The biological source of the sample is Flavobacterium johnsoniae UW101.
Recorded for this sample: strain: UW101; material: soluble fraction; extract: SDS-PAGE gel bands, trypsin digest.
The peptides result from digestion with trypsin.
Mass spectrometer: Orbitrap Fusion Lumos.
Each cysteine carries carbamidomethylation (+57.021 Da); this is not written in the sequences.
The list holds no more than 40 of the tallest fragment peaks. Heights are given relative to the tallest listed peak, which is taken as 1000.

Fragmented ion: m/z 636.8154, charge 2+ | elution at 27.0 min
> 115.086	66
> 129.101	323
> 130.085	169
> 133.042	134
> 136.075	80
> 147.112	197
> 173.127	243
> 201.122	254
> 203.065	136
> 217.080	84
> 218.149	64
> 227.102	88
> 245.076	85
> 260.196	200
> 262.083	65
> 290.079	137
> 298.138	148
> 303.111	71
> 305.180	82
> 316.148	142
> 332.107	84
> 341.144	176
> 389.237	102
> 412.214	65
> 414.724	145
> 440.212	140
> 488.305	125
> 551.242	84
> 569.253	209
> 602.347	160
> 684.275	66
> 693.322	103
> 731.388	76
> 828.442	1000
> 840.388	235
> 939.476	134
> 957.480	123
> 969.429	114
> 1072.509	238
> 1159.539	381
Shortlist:
1. ISDEPENVELK: very strong
Modifications: none
Chemical formula: C54H89N13O22
Precursor mass error: -6.5 ppm
Source protein: Probable nicotinate-nucleotide adenylyltransferase (nadD, A5FLZ0)
Protein's organism: Flavobacterium johnsoniae
Measured neutral mass: 1271.616 Da
Marked peaks:
> 115.086	66 "unassigned"
> 129.101	323 "y1-18"
> 130.085	169 "y1-17"
> 133.042	134 "unassigned"
> 136.075	80 "unassigned"
> 147.112	197 "y1"
> 173.127	243 "a2"
> 201.122	254 "b2"
> 203.065	136 "internal SD"
> 217.080	84 "internal DE-28"
> 218.149	64 "unassigned"
> 227.102	88 "internal EP"
> 245.076	85 "internal DE"
> 260.196	200 "y2"
> 262.083	65 "unassigned"
> 290.079	137 "unassigned"
> 298.138	148 "b3-18"
> 303.111	71 "unassigned"
> 305.180	82 "unassigned"
> 316.148	142 "b3"
> 332.107	84 "internal SDE"
> 341.144	176 "internal PEN"
> 389.237	102 "y3"
> 412.214	65 "unassigned"
> 414.724	145 "y7^2"
> 440.212	140 "internal PENV"
> 488.305	125 "y4"
> 551.242	84 "unassigned"
> 569.253	209 "internal PENVE"
> 602.347	160 "y5"
> 684.275	66 "unassigned"
> 693.322	103 "unassigned"
> 731.388	76 "y6"
> 828.442	1000 "y7"
> 840.388	235 "unassigned"
> 939.476	134 "y8-18"
> 957.480	123 "y8"
> 969.429	114 "unassigned"
> 1072.509	238 "y9"
> 1159.539	381 "y10"